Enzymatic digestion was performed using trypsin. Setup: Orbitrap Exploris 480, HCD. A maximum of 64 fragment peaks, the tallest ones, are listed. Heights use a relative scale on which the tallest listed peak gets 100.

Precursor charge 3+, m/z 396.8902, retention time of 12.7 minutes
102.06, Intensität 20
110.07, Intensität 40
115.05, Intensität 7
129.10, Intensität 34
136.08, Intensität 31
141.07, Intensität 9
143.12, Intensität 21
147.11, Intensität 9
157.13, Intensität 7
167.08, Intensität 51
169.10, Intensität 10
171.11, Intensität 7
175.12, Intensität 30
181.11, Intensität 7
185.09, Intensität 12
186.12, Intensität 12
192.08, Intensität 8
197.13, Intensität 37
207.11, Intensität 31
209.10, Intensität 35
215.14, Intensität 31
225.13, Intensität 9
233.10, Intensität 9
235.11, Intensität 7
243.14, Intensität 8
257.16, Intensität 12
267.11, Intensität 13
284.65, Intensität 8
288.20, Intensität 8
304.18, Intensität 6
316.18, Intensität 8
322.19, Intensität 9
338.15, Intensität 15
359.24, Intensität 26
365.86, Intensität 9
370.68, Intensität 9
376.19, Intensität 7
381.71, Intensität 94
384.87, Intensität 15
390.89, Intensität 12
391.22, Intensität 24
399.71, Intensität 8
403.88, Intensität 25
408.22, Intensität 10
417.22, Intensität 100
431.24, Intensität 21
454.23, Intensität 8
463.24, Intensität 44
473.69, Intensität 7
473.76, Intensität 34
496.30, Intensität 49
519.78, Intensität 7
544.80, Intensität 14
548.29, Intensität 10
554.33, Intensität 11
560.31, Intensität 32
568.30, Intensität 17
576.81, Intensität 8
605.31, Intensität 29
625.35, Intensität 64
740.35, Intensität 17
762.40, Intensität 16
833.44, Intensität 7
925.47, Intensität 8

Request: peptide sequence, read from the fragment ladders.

At charge 3+, a precursor m/z of 396.8902 gives a neutral mass of 1187.649 Da.

In the y series, reading runs from the C-terminus and begins at water plus a proton (19.018):
y1 175.12: +156.10 = R
y2 288.20: +113.08 = L/I
y3 359.24: +71.04 = A
y4 496.30: +137.06 = H
y5 625.35: +129.05 = E
y6 762.40: +137.05 = H
y7 833.44: +71.04 = A
Intact peptide (MH+) less the final y ion: 355.22 = a gap that this step does not resolve

Reading, N- to C-terminus: [355.22 Da]AHEHALR (unresolved stretches are given as masses). Read L as L or I.

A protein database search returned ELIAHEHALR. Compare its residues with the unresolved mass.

355.22 Da is ELI, whose residues add up to 355.211.
Peptide mass: 1187.641 Da (calculated).

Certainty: 99%
Peaks accounted for: a1 102.06; H immonium 110.07; y1 175.12; AH-28 internal 181.11; AH internal 209.10; a2 215.14; b2-18 225.13; b2 243.14; HE internal 267.11; y2 288.20; y8^3 316.18; IAH internal 322.19; AHE internal 338.15; y3 359.24; y6^2 381.71; p-18^3 390.89; y7-18^2 408.22; y7^2 417.22; y8^2 473.76; y4 496.30; y5 625.35; y6 762.40; y7 833.44